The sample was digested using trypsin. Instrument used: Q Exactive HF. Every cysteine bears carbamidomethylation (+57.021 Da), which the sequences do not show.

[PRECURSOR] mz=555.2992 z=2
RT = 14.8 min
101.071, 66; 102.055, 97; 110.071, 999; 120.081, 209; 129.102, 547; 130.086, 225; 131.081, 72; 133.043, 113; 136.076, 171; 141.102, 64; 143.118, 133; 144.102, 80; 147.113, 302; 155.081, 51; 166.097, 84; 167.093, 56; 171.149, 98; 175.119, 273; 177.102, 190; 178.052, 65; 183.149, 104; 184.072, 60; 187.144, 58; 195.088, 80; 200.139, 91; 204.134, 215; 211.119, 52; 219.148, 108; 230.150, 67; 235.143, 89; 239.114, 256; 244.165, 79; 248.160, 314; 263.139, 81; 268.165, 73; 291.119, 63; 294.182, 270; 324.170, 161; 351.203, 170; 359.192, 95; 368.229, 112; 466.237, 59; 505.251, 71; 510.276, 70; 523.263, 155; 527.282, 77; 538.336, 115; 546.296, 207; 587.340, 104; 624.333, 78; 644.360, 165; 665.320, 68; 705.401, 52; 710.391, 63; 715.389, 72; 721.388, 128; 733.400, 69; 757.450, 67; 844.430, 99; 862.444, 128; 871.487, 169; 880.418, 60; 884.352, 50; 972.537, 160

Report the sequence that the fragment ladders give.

The precursor m/z of 555.2992 at charge 2+ translates to a neutral mass of 1108.584 Da.

In the y series, reading runs from the C-terminus and begins at water plus a proton (19.018):
y1 147.113: +128.095 = K
y2 248.160: +101.047 = T
y ion 587.340: +339.180 = a gap, left open
y ion 644.360: +57.020 = G
y ion 757.450: +113.090 = L/I
y ion 871.487: +114.037 = N
y ion 972.537: +101.050 = T
From the end of the y ladder to the whole peptide (MH+): 137.05 = H

b ions in order from the N-terminus, measured from a proton (1.007):
b2 239.114: +238.107 = a gap consistent with H + T
b4 466.237: +227.123 = a gap consistent with A + R, or L/I + N, or Q + V
b5 523.263: +57.026 = G
b7 733.400: +210.137 = a gap consistent with L/I + P
b8 862.444: +129.044 = E
Delta mass, final b ion to full peptide (MH+ minus water): 229.14 = a gap consistent with K + T

Putting the steps together: HTNLG{210.137}ETK. This is not a full sequence. Any L could be I.

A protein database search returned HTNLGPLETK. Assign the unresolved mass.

Gap 210.137 -> PL (210.137)
Whole peptide: calculated 1108.588 Da, measured 1108.584.

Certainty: secure, 99%
Fragment assignments:
110.071  imm(H)
129.102  y1-H2O
248.160  y2
147.113  y1
239.114  b2
130.086  y1-NH3
546.296  precursor-H2O++
871.487  y8
644.360  y6
972.537  y9
523.263  b5
862.444  b8
587.340  y5
844.430  b8-H2O
102.055  imm(E)
359.192  y3-H2O
268.165  internal LGP
715.389  b7-H2O
505.251  b5-H2O
733.400  b7
757.450  y7
230.150  y2-H2O
466.237  b4
211.119  a2
705.401  a7
155.081  internal GP